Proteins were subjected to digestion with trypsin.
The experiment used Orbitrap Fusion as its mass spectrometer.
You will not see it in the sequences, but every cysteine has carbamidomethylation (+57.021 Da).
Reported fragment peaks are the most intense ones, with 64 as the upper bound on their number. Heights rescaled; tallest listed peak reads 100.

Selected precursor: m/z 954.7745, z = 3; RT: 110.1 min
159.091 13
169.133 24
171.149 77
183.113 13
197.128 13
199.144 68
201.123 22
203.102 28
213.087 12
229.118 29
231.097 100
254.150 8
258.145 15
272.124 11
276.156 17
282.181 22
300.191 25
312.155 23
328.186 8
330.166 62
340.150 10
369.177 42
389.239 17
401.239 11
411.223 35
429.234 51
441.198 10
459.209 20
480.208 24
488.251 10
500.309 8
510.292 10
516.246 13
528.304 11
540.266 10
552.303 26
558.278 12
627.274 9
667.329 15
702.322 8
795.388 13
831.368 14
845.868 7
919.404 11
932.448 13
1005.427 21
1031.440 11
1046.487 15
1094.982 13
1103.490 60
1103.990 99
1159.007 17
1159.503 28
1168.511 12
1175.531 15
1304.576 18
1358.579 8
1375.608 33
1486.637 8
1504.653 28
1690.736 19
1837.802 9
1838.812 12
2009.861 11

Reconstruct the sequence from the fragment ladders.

Precursor (3+) at m/z 954.7745: neutral mass 2861.302 Da.

The y ladder begins at 19.018 (water plus a proton) and is read from the C-terminus:
y2 276.156: +257.138 = a gap, perhaps E + K, or R + T
y3 389.239: +113.083 = L/I
y4 552.303: +163.064 = Y
y5 667.329: +115.026 = D
y6 795.388: +128.059 = Q
y7 932.448: +137.060 = H
y8 1046.487: +114.039 = N
y9 1175.531: +129.044 = E
y10 1304.576: +129.045 = E
y11 1375.608: +71.032 = A
y12 1504.653: +129.045 = E
y13 1690.736: +186.083 = W
y14 1837.802: +147.066 = F
y16 2009.861: +172.059 = a gap, perhaps D + G
From the final y ion to the whole peptide (MH+): 852.45 = an unassigned stretch

b ladder (N-terminus first), start = proton (1.007):
b2 199.144: +198.137 = tentatively V + V
b3 300.191: +101.047 = T
b4 429.234: +129.043 = E
b5 528.304: +99.070 = V

Given the precursor mass, the b ion at 528.304 and the y ion at 2009.861 break bonds that are 325.15 apart: an unassigned stretch

Combined: [198.137]TEV[325.15][172.059]FWEAEENHQDYL[257.138]. These steps give only the mass of each gap. Read L as L or I.

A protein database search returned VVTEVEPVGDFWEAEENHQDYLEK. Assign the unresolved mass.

198.137 = VV (calculated 198.137)
325.15 = EPV (calculated 325.164)
172.059 = GD (calculated 172.048)
257.138 = EK (calculated 257.138)
Its calculated mass is 2861.303 Da, and the precursor gives 2861.302.

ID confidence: 0.99
Assignments: 159.09 [immonium W], 169.13 [int(PV-CO)], 171.15 [a2], 183.11 [int(VT-H2O)], 197.13 [int(PV)], 199.14 [b2], 201.12 [int(VT)], 203.10 [int(TE-CO)], 213.09 [int(TE-H2O)], 229.12 [int(EV)], 231.10 [int(TE)], 254.15 [int(PVG)], 258.15 [y2-H2O], 272.12 [int(VGD)], 276.16 [y2], 282.18 [b3-H2O], 300.19 [b3], 312.16 [int(VTE-H2O)], 330.17 [int(VTE)], 369.18 [int(PVGD)], 389.24 [y3], 401.24 [a4], 411.22 [b4-H2O], 429.23 [b4], 459.21 [int(TEVE)], 500.31 [a5], 510.29 [b5-H2O], 516.25 [int(PVGDF)], 528.30 [b5], 552.30 [y4], 667.33 [y5], 702.32 [int(PVGDFW)], 795.39 [y6], 845.87 [y13^2], 919.40 [y14^2], 932.45 [y7], 1005.43 [y16^2], 1046.49 [y8], 1094.98 [y18-NH3^2], 1103.49 [y18^2], 1103.99 [y18^2 M+1], 1159.01 [y19-H2O^2], 1159.50 [y19-NH3^2], 1175.53 [y9], 1304.58 [y10], 1358.58 [y11-NH3], 1375.61 [y11], 1486.64 [y12-H2O], 1504.65 [y12], 1690.74 [y13], 1837.80 [y14], 1838.81 [y14 M+1], 2009.86 [y16]